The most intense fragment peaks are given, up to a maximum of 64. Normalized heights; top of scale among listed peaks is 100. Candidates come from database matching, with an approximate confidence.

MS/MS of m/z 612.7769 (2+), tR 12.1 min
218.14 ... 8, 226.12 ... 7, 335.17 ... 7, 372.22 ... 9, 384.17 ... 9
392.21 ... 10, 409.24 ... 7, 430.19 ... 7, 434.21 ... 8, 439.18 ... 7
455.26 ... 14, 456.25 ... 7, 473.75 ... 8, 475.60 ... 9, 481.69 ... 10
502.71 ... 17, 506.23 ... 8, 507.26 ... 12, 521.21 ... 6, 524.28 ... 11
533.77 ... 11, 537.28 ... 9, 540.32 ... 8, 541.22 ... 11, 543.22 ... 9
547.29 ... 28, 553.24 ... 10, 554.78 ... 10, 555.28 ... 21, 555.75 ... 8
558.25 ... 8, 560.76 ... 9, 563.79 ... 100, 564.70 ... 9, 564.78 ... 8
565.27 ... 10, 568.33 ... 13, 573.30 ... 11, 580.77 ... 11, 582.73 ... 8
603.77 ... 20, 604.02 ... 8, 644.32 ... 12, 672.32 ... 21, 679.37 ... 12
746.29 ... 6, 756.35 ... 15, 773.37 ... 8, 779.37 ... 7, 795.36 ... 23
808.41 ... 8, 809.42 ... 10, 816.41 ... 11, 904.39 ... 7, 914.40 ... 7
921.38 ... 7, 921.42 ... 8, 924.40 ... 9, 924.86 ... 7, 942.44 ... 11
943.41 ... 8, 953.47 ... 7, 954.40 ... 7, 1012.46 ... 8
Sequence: GDKEELT[Phospho]PQK
Reliability: fairly high, 90%
Modified residues: phosphorylation on T7
Elemental formula: C48H82N13O22P
Mass error: -3.5 ppm
Explained intensity: 32%
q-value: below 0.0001
Order taken from the database: G1-K3, E5-L6, P8-K10
Annotated peaks: 372.22 y(3), 430.19 b(4), 455.26 y(4)-98, 541.22 b(5)-18, 553.24 y(4), 563.79 precursor-98^2, 603.77 precursor-18^2, 644.32 a(6), 672.32 b(6), 795.36 y(6), 924.40 y(7)

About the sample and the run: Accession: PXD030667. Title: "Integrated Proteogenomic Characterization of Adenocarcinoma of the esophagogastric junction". The sample was obtained from Homo sapiens. Cleavage enzyme: trypsin. The mass spectrometer was autoflex.